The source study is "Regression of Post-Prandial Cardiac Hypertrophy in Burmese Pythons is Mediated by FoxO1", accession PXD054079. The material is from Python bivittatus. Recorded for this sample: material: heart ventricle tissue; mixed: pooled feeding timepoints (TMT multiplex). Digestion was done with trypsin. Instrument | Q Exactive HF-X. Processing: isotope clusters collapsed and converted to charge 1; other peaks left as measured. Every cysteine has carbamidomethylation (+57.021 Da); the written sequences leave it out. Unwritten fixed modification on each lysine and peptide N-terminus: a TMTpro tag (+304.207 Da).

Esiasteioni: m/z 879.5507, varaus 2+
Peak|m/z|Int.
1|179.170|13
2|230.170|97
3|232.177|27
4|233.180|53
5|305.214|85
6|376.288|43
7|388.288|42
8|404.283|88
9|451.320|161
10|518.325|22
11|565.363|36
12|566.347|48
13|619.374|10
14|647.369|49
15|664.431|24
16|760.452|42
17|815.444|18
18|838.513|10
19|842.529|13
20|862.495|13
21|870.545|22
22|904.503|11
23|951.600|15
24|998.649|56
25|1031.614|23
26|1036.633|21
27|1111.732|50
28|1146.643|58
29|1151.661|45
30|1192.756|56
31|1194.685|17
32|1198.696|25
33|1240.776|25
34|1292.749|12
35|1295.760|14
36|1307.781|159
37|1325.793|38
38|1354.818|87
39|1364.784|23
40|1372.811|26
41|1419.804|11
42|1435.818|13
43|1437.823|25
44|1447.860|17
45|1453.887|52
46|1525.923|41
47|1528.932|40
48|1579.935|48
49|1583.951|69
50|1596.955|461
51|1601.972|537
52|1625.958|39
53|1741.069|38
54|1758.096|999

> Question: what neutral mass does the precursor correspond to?
The m/z less the proton mass (1.00728), all multiplied by 2, is 1757.087 Da.

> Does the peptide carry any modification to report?
Nope.

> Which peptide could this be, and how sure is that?
VNELKDK
Probability correct: 0.99

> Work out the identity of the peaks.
{"451.320": "y1", "566.347": "y2", "998.649": "y3", "1111.732": "y4", "1240.776": "y5", "1354.818": "y6", "404.283": "b1", "518.325": "b2", "647.369": "b3", "760.452": "b4", "1192.756": "b5", "1307.781": "b6", "376.288": "a1", "619.374": "a3", "870.545": "parent-H2O^2", "1758.096": "parent", "305.214": "cleaved tag"}

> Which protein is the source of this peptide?
Acyl-CoA-binding protein (DBI, A0A9F2NBC1), residues 78 to 84.